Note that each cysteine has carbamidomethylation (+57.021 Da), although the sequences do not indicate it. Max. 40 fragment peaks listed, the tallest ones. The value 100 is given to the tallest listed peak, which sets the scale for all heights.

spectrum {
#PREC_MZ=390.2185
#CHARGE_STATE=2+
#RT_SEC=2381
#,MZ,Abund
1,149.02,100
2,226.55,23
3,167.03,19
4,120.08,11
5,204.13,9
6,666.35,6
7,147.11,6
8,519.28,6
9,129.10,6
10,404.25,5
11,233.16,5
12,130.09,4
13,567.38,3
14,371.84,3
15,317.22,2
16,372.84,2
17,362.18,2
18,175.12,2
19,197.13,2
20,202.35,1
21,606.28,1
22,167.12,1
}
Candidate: LFDSIGK, 99%
Elemental formula: C36H58N8O11 | Precursor mass error: -0.1 ppm | Share of listed intensity explained: 27% | Backbone bonds with an ion: 6 of 6 | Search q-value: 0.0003 | Source protein: VID27 cytoplasmic protein (FOMPIDRAFT_1028616, S8FRB9) | Position in protein: 566-572 | Residues the ladder does not order: none
Fragment matches: y_1 (147.11) | y_2 (204.13) | y_3 (317.22) | y_4 (404.25) | y_5 (519.28) | y_6 (666.35) | y_1-18 (129.10) | y_1-17 (130.09) | a_2 (233.16) | imm. F (120.08)

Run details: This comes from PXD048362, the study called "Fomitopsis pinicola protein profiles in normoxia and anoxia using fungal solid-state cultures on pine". The sample material stems from Fomitopsis pinicola. The sample was digested using trypsin. Instrument = Orbitrap Exploris 480.